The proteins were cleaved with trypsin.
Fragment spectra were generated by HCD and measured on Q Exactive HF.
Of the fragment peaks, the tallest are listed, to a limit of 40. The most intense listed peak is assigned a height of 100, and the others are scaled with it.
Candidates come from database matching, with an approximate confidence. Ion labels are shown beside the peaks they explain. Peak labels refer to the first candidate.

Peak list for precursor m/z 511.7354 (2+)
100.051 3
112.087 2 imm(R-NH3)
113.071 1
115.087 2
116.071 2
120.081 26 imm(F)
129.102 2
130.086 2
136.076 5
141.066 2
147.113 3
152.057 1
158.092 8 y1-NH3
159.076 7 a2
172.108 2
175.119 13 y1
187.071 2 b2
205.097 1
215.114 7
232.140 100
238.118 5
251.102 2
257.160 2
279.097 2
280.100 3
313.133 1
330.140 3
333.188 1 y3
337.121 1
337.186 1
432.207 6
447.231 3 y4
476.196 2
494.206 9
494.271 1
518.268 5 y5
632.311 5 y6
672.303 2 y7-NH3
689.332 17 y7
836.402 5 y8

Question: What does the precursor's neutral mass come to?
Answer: 1021.456 Da; that is (m/z − 1.00728) times 2.

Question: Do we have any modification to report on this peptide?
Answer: The answer is no.

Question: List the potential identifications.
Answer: DAFGNANSAR - 99%

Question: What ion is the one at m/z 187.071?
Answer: You are looking at b2 at m/z 187.071, which corresponds to the first 2 residues (DA), charge 1+.